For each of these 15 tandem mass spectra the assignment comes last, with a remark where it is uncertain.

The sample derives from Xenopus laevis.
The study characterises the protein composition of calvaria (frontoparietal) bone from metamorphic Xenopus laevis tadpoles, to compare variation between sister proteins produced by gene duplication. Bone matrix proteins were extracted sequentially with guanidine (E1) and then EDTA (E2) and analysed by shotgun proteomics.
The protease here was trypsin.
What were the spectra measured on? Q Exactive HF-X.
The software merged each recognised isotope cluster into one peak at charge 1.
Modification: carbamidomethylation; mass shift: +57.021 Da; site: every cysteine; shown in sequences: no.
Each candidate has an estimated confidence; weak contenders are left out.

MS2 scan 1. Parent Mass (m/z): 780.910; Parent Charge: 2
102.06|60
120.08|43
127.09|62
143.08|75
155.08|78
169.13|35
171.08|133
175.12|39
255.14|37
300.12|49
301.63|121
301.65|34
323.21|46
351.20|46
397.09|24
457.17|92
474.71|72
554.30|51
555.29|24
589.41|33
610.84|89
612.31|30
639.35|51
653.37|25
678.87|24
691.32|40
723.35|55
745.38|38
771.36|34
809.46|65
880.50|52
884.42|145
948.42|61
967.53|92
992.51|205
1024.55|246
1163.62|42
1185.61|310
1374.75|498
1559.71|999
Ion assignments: 175.12 y1, 554.30 y6, 653.37 y7, 809.46 y9, 880.50 y10, 967.53 y11, 1024.55 y12, 610.84 y14²⁺, 639.35 y15²⁺, 1374.75 y16, 255.14 y2-NH3, 678.87 y16-H2O²⁺, 351.20 int PGPV, 102.06 E immonium
Potential peptides:
1) GEPGPVGSAGVVGPAGPR (very high)
Calculated mass: 1559.8056 Da; Backbone bonds with an ion: 10 of 17; Neutral mass: 1559.805 Da

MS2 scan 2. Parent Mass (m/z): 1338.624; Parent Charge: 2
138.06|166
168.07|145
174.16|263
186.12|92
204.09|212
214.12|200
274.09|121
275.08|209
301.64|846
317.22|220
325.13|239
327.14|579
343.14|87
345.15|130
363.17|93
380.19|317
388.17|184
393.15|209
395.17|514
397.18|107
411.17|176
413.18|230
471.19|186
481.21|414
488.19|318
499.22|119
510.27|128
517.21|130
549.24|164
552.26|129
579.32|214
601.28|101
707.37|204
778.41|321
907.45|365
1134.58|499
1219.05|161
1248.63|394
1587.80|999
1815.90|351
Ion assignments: 317.22 y3, 579.32 y5, 707.37 y7, 778.41 y8, 907.45 y9, 1134.58 y12, 1248.63 y13, 1587.80 y16, 1815.90 y19, 214.12 b2, 488.19 b4, 601.28 b5, 186.12 a2, 275.08 int NC, 388.17 int NCI, 517.21 int NCIE
Potential peptides:
1) NVNCIEMGGNPLENGGIEAGAFDGLK (high)
Calculated mass: 2675.2320 Da; Backbone bonds with an ion: 12 of 25; Neutral mass: 2675.233 Da

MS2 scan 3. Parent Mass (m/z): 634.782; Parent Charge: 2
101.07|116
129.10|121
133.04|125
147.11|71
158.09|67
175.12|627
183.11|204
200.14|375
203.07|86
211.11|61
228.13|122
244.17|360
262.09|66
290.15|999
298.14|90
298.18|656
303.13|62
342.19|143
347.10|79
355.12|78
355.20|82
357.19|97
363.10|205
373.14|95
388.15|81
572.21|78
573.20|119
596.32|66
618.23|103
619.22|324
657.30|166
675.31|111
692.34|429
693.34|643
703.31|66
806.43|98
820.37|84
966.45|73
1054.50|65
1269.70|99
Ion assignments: 175.12 y1, 692.34 y5, 203.07 b2, 158.09 y1-NH3, 675.31 y5-NH3, 101.07 Q immonium, 133.04 C(cam) immonium
Potential peptides:
1) SDTCIPEQYR (high)
Calculated mass: 1267.5503 Da; Backbone bonds with an ion: 3 of 9; Neutral mass: 1267.549 Da

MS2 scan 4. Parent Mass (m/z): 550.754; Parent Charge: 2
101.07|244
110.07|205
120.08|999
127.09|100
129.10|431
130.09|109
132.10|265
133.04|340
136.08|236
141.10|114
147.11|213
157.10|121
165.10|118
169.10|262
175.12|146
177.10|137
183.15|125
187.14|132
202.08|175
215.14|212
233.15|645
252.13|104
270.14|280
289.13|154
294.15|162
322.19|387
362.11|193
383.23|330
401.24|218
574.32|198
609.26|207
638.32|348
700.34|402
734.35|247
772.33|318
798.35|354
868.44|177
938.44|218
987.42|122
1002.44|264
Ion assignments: 175.12 y1, 322.19 y2, 609.26 y5, 772.33 y6, 987.42 y8, 101.07 Q immonium, 120.08 F immonium, 136.08 Y immonium
Potential peptides:
1) LSQYGDDFR (very high)
Calculated mass: 1099.4934 Da; Backbone bonds with an ion: 5 of 8; Neutral mass: 1099.493 Da

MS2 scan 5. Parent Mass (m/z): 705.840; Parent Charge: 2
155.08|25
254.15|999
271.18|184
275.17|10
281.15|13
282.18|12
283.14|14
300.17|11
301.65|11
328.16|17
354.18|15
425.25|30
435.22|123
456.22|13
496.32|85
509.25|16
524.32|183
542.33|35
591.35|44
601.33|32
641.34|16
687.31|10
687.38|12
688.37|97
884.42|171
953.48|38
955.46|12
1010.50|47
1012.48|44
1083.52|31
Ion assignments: 884.42 y10, 955.46 y11, 1012.48 y12, 1083.52 y13, 328.16 b5, 456.22 b7, 509.25 b8-H2O, 300.17 a5
Potential peptides:
1) GAAGAAGAPGPAGSAGDR (low)
Neutral mass: 1409.665 Da

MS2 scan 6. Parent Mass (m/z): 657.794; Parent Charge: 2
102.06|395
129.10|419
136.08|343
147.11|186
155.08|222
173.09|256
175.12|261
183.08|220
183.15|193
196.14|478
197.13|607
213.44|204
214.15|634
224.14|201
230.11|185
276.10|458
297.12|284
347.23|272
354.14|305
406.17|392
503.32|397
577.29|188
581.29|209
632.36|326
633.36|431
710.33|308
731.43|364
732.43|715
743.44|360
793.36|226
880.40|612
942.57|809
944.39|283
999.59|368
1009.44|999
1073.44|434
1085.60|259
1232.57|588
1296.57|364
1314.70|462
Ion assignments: 175.12 y1, 581.29 y4, 710.33 y5, 944.39 y7, 1073.44 y8, 793.36 y6-CH4SO, 880.40 y7-CH4SO, 1009.44 y8-CH4SO, 224.14 b2-H2O, 214.15 a2, 102.06 E immonium
Potential peptides:
1) QIESM(+15.99)EFQMR (very high)
Calculated mass: 1313.5744 Da; Backbone bonds with an ion: 5 of 9; Neutral mass: 1313.573 Da

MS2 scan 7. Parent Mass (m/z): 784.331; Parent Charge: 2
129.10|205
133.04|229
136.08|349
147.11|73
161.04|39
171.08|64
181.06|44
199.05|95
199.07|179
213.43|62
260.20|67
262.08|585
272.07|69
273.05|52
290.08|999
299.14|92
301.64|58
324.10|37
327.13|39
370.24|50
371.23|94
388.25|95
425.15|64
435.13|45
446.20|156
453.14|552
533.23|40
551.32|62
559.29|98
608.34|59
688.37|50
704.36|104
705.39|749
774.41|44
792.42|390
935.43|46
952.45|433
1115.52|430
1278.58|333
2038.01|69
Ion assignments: 147.11 y1, 260.20 y2, 388.25 y3, 551.32 y4, 608.34 y5, 705.39 y6, 792.42 y7, 952.45 y8, 1115.52 y9, 1278.58 y10, 290.08 b2, 453.14 b3, 129.10 y1-H2O, 370.24 y3-H2O, 371.23 y3-NH3, 688.37 y6-NH3, 774.41 y7-H2O, 935.43 y8-NH3, 272.07 b2-H2O, 435.13 b3-H2O, 133.04 a1, 262.08 a2, 425.15 a3, 299.14 int YY-CO, 324.10 int YC, 327.13 int YY, 446.20 int PGYQ, 559.29 int PGYQL, 136.08 Y immonium
Potential peptides:
1) CEYYCSPGYQLK (very high)
Calculated mass: 1566.6483 Da; Backbone bonds with an ion: 10 of 11; Neutral mass: 1566.647 Da

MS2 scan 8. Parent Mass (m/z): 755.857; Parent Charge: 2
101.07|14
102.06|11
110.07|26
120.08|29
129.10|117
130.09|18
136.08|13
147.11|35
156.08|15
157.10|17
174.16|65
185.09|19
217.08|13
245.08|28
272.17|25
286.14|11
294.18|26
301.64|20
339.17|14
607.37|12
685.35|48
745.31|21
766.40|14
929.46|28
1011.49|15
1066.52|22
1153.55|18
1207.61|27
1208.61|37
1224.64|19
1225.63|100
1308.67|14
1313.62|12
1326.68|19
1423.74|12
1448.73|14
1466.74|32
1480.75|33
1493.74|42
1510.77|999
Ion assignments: 147.11 y1, 294.18 y2, 766.40 y6, 929.46 y7, 1066.52 y8, 1153.55 y9, 245.08 b2, 745.31 b6, 129.10 y1-H2O, 130.09 y1-NH3, 217.08 a2, 102.06 E immonium, 110.07 H immonium, 120.08 F immonium, 136.08 Y immonium
Potential peptides:
1) DEISHYLTEEFK (high)
Calculated mass: 1509.6987 Da; Backbone bonds with an ion: 7 of 11; Neutral mass: 1509.699 Da

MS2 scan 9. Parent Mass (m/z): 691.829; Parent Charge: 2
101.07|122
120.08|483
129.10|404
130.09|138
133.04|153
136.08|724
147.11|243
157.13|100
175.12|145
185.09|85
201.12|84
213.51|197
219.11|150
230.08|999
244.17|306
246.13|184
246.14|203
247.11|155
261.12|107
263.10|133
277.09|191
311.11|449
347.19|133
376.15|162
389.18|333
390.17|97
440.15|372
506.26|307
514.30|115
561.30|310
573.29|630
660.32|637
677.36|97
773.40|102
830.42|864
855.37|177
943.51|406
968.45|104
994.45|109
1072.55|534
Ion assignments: 147.11 y1, 347.19 y3, 573.29 y5, 660.32 y6, 773.40 y7, 830.42 y8, 943.51 y9, 1072.55 y10, 311.11 b2, 440.15 b3, 129.10 y1-H2O, 130.09 y1-NH3, 247.11 b2-CH4SO, 376.15 b3-CH4SO, 185.09 int SP, 201.12 int IS, 277.09 int M(+15.99)E, 390.17 int M(+15.99)EL, 136.08 Y immonium
Potential peptides:
1) YM(+15.99)ELGISPEAEK (very high)
Calculated mass: 1381.6435 Da; Backbone bonds with an ion: 8 of 11; Neutral mass: 1381.643 Da

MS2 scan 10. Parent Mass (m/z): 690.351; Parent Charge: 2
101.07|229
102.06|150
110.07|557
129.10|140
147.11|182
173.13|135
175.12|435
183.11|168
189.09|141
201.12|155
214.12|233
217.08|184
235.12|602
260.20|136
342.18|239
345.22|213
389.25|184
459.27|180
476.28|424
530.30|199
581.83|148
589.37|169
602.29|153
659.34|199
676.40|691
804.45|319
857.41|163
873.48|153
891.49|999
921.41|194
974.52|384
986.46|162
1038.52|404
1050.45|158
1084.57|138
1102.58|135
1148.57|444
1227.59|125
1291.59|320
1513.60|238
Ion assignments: 175.12 y1, 389.25 y3, 476.28 y4, 589.37 y5, 676.40 y6, 804.45 y7, 891.49 y8, 1038.52 y9, 214.12 b2, 342.18 b3, 873.48 y8-H2O, 974.52 y9-CH4SO, 1102.58 y10-CH4SO, 1148.57 y10-H2O, 173.13 int SL-CO, 183.11 int SL-H2O, 189.09 int ST, 201.12 int SL, 101.07 Q immonium
Potential peptides:
1) VNQM(+15.99)SQSLSTIR (very high)
Calculated mass: 1378.6875 Da; Backbone bonds with an ion: 9 of 11; Neutral mass: 1378.687 Da

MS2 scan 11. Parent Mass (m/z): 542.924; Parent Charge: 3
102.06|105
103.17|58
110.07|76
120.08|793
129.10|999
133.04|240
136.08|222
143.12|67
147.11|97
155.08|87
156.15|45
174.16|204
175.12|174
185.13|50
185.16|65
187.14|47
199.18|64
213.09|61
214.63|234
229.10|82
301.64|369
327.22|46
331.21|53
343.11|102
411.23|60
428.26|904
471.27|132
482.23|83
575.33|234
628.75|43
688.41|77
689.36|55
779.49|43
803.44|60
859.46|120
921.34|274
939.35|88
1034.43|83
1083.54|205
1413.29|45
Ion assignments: 175.12 y1, 331.21 y3, 428.26 y4, 214.63 y4²⁺, 575.33 y5, 688.41 y6, 803.44 y7, 939.35 b8, 411.23 y4-NH3, 343.11 b3-H2O, 921.34 b8-H2O, 1034.43 b9-H2O, 102.06 a1, 155.08 int PG, 120.08 F immonium, 133.04 C(cam) immonium, 136.08 Y immonium
Potential peptides:
1) EACYGDKDIFPGVR (high)
Calculated mass: 1625.7508 Da; Backbone bonds with an ion: 6 of 13; Neutral mass: 1625.750 Da

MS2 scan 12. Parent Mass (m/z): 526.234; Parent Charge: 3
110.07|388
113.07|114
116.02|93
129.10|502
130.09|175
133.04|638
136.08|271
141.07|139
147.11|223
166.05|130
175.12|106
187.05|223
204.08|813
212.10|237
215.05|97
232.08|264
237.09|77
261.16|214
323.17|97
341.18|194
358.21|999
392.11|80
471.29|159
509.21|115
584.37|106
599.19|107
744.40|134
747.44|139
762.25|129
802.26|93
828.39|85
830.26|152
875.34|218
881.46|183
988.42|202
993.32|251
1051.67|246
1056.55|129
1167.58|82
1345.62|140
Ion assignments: 147.11 y1, 261.16 y2, 358.21 y3, 471.29 y4, 584.37 y5, 747.44 y6, 1056.55 y9, 1345.62 y11, 232.08 b2, 392.11 b3, 830.26 b7, 993.32 b8, 129.10 y1-H2O, 130.09 y1-NH3, 341.18 y3-NH3, 1167.58 y10-H2O, 133.04 a1, 204.08 a2, 802.26 a7, 212.10 int PN, 110.07 H immonium, 136.08 Y immonium
Potential peptides:
1) CACEDGHYLLPNK (very high)
Calculated mass: 1575.6810 Da; Backbone bonds with an ion: 9 of 12; Neutral mass: 1575.680 Da

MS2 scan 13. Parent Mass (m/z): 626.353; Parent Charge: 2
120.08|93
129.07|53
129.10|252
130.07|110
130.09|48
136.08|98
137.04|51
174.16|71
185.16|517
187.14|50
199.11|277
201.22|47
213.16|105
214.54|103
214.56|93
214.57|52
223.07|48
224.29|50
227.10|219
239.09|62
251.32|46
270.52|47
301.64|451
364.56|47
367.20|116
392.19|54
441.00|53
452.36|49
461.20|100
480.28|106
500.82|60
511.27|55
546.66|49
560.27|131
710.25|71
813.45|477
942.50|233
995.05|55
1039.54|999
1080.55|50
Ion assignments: 367.20 y3, 480.28 y4, 813.45 y7, 942.50 y8, 1039.54 y9, 213.16 b2, 129.10 y1-H2O, 130.09 y1-NH3, 511.27 y9-H2O²⁺, 185.16 a2, 199.11 int PE-CO, 227.10 int PE, 461.20 int PESF, 560.27 int PESFV, 120.08 F immonium, 136.08 Y immonium
Potential peptides:
1) IVPESFVIGYK (very high)
Calculated mass: 1250.6911 Da; Backbone bonds with an ion: 5 of 10; Neutral mass: 1250.691 Da

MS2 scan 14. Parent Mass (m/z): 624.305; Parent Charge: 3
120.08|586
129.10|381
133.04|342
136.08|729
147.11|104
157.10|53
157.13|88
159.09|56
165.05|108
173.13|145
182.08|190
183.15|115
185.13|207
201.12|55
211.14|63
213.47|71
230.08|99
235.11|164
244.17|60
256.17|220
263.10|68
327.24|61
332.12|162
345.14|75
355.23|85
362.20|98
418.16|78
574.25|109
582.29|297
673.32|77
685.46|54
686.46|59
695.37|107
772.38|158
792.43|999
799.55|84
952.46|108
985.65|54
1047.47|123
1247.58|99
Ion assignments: 147.11 y1, 362.20 y3, 582.29 y5, 695.37 y6, 792.43 y7, 952.46 y8, 185.13 b2, 256.17 b3, 355.23 b4, 772.38 b8, 129.10 y1-H2O, 157.13 a2, 327.24 a4, 183.15 int PL-CO, 211.14 int PL, 230.08 int ND, 235.11 int DF-CO, 263.10 int DF, 418.16 int STND, 120.08 F immonium, 133.04 C(cam) immonium, 136.08 Y immonium
Potential peptides:
1) IAAVSTNDFCPLGYNTK (very high)
Calculated mass: 1869.8931 Da; Backbone bonds with an ion: 10 of 16; Neutral mass: 1869.893 Da

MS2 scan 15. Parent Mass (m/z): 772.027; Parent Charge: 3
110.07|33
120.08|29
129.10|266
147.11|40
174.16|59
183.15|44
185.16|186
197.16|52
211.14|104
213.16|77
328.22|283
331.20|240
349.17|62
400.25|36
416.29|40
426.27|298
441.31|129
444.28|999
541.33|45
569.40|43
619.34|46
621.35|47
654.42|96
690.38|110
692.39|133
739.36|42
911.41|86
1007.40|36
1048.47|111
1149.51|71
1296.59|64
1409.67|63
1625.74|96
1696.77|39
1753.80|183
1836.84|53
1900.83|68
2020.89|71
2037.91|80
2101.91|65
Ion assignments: 147.11 y1, 349.17 y3, 739.36 y7, 911.41 y9, 1048.47 y10, 1149.51 y11, 1296.59 y12, 1409.67 y13, 1625.74 y15, 1696.77 y16, 1753.80 y17, 1900.83 y18, 2101.91 y20, 213.16 b2, 129.10 y1-H2O, 1836.84 y18-CH4SO, 2037.91 y20-CH4SO, 185.16 a2, 110.07 H immonium, 120.08 F immonium
Potential peptides:
1) VLSNM(+15.99)GATDLFTHGDFSGVSDK (very high)
Calculated mass: 2313.0583 Da; Backbone bonds with an ion: 13 of 21; Neutral mass: 2313.059 Da